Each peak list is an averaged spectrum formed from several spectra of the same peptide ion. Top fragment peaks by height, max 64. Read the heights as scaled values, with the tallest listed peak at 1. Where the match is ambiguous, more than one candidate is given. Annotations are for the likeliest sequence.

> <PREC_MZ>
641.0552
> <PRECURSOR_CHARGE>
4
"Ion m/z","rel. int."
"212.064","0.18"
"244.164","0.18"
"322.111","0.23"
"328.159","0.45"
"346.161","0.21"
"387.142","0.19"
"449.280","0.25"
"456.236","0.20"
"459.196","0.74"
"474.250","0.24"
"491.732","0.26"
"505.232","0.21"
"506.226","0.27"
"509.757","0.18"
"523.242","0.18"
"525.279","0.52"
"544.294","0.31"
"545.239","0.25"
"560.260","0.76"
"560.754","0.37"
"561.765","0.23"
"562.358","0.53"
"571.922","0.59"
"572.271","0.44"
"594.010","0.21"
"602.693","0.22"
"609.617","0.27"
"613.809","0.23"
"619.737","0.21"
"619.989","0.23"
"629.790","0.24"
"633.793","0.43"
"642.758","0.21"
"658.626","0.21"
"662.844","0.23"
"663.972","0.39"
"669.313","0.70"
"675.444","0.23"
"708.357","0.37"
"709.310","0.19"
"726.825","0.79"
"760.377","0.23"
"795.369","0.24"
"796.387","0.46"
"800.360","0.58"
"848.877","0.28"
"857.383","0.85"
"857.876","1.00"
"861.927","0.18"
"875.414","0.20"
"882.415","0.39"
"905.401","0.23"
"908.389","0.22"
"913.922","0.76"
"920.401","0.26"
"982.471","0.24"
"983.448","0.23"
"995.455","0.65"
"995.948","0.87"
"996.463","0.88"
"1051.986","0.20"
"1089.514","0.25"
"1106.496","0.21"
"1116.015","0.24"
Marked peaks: y5 (525.279); y9 (982.471); y9++ (491.732); y9+++ (328.159); y10++ (560.260); y11++ (633.793); y12++ (669.313); y13++ (726.825); y14++ (800.360); y15++ (857.383); y15+++ (571.922); y16++ (913.922); y16+++ (609.617); y17++ (995.455); y17+++ (663.972); y18++ (1051.986); b4 (459.196); b5 (572.271); y15-NH3++ (848.877); y16-NH3++ (905.401); a5 (544.294); internal NNIY (505.232); y10++ 13C (560.754); y15++ 13C (857.876); y17++ 13C (995.948); y17++ 13C2 (996.463)
Rank 1: MVNNIYLNFDAFHGDK(ac)DHGGVR
Est. probability: 99%
Runners-up: none found
Mods: acetylation on K16; Calculated monoisotopic mass: 2560.1917 Da; Explained intensity: 60%; Cleavages seen: 11 of 21

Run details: Sample source (organism): Zea mays. Spectra were acquired by CID fragmentation.